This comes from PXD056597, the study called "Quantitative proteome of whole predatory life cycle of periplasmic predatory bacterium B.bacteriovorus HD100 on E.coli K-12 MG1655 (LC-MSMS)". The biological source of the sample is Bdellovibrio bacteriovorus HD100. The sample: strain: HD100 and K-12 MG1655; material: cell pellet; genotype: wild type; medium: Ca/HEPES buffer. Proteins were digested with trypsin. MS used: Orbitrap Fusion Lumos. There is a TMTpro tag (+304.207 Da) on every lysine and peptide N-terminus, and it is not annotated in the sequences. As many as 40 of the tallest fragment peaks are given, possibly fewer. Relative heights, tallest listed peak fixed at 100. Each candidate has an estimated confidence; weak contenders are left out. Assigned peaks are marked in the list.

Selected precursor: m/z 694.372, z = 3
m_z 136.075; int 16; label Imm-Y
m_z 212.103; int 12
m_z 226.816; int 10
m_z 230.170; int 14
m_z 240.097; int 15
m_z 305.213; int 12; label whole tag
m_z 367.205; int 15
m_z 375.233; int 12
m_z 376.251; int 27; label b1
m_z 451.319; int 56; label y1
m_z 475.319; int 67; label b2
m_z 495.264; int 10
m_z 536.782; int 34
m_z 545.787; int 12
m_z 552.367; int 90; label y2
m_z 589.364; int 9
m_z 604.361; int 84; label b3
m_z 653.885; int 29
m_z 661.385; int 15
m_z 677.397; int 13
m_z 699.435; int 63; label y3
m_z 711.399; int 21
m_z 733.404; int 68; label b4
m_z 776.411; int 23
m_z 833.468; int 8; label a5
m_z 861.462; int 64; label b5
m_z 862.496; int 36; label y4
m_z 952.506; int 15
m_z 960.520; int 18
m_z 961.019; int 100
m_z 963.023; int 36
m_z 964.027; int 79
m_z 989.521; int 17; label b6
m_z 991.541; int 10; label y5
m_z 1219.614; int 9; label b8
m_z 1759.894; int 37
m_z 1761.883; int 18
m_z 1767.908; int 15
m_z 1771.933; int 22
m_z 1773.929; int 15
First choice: AVEEQQTEYFTK, very strong, 99%
Modifications: only the fixed ones | Theoretical neutral mass: 2080.0974 Da | Share of listed intensity explained: 51% | Bonds covered: 11 of 11 | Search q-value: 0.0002 | Protein match: Chromosome partition protein Smc (smc, Q6MNS9) | Neutral mass: 2080.094 Da | Residues the ladder does not order: none